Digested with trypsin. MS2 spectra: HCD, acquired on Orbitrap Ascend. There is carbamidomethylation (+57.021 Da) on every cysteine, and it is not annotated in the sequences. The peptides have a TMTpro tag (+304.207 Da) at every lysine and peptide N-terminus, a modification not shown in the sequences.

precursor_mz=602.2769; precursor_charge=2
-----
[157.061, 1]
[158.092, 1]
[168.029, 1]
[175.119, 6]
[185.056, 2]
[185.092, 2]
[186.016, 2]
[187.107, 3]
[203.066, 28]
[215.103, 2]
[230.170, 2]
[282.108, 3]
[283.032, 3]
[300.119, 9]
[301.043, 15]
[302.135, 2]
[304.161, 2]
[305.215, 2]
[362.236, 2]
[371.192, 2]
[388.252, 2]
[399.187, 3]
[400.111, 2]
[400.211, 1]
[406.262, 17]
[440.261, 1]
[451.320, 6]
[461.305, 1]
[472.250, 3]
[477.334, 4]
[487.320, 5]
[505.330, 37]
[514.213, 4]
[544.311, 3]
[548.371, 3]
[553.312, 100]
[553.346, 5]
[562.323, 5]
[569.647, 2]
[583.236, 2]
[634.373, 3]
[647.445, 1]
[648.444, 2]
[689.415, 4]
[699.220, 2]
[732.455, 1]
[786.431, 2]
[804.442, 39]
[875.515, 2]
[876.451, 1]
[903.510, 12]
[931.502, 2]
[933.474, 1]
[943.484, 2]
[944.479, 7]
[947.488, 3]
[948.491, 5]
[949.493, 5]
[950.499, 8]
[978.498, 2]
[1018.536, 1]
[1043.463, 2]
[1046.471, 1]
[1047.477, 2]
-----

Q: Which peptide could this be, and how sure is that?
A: TVPSDVDS[+79.9663], 0.99

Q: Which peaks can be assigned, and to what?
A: 186.016 (y1); 301.043 (y2); 400.111 (y3); 699.220 (y6); 406.262 (b1); 505.330 (b2); 689.415 (b4); 804.442 (b5); 903.510 (b6); 1018.536 (b7); 203.066 (y2-H3PO4); 283.032 (y2-H2O); 302.135 (y3-H3PO4); 487.320 (b2-H2O); 786.431 (b5-H2O); 477.334 (a2); 875.515 (a6); 185.092 (int. PS); 187.107 (int. DV-CO); 215.103 (int. DV); 282.108 (int. PSD-H2O); 300.119 (int. PSD); 399.187 (int. VPSD); 514.213 (int. PSDVD); 305.215 (intact tag)

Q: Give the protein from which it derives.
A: Receptor expression-enhancing protein 4 (REEP4, Q9H6H4), residues 250 to 257.

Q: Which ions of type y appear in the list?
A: y1, y2, y3 and y6.

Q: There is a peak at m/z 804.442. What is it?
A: mz=804.442; ion=b5; description=the first 5 residues (TVPSD), charge 1+